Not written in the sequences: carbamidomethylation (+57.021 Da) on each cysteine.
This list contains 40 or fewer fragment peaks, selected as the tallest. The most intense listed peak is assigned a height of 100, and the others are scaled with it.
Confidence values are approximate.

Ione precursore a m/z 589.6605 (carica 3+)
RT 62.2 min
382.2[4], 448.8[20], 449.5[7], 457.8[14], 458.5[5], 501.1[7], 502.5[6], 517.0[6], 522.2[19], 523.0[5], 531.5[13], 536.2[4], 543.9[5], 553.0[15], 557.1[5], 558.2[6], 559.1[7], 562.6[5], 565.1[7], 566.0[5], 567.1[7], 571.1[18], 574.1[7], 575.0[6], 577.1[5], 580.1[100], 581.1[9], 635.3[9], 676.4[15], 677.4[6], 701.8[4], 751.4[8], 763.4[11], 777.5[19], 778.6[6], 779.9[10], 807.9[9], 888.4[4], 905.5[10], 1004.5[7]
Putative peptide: HAVTLLQVQDCHVLK(+6)
ID confidence: secure
Alternative assignments: nothing close
Chemical formula: C71[13C]6H129N23O22S
Monoisotopic mass: 1765.9605 Da
Precursor error: -0.4 ppm
Cleavages seen: 9 of 14
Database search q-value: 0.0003
Protein's organism: Mus musculus
Neutral mass: 1765.960 Da
Assignments:
m/z 777.5: y6
m/z 905.5: y7
m/z 1004.5: y8
m/z 779.9: y13^2
m/z 522.2: b5
m/z 635.3: b6
m/z 763.4: b7
m/z 382.2: b7^2
m/z 701.8: b12^2
m/z 751.4: b13^2
m/z 807.9: b14^2
m/z 523.0: b5+i
m/z 778.6: y6+i

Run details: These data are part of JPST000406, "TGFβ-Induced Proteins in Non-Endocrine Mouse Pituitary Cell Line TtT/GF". organism=Mus musculus. Protease for the digest: trypsin. What were the spectra measured on? LTQ Orbitrap. Fragment m/z values are accurate only to about 0.5.